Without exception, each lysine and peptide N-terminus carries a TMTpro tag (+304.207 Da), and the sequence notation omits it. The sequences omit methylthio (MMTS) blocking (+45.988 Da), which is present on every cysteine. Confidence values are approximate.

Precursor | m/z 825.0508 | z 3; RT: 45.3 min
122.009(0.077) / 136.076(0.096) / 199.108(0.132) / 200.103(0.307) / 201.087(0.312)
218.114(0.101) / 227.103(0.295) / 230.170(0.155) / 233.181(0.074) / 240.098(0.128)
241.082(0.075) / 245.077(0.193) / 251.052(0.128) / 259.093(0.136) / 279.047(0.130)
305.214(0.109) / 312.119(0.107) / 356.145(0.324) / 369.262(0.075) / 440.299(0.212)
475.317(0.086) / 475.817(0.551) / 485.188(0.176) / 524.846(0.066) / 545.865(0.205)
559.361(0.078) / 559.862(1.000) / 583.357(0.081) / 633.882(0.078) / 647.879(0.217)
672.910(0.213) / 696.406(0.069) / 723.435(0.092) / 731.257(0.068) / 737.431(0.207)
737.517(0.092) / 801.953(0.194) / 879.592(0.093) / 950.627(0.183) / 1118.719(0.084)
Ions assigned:
y2 +QA 218.114
b1 +K 737.517
b1²⁺ 369.262
b3 +AA 879.592
b3²⁺ 440.299
b4 +A 950.627
b4²⁺ 475.817
b6 +PA 1118.719
b6²⁺ 559.862
b8²⁺ +PE 672.910
b9²⁺ +E 737.431
b10²⁺ +E 801.953
y2-H2O 200.103
y2-NH3 201.087
internal-PE-CO 199.108
internal-PE 227.103
internal-EE-H2O 241.082
internal-DE 245.077
internal-EC-CO 251.052
internal-EE 259.093
internal-EC 279.047
internal-PEE 356.145
internal-PEEE 485.188
internal-PEEEMD 731.257
cleaved tag 305.214
Rank 1: KAAAPAPEEEMDECEQA, 99%
Modifications: only the fixed ones | Formula: C90[13C]14H167N21[15N]4O37S3 | Mass error: -6.6 ppm | Explained intensity: 77% | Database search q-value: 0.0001 | Protein match: Elongation factor 1-gamma (EEF1G, P26641) | Residues: 253-269 | Species: Homo sapiens | Measured neutral mass: 2472.131 Da | Peptide ends: one end was not made by the enzyme

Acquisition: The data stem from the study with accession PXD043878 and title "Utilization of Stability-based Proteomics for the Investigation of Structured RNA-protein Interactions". The sample was prepared from Homo sapiens. Sample details: strain: LNCaP; material: nuclear lysate. enzyme=trypsin. Instrument and fragmentation method: Orbitrap Exploris 480, HCD.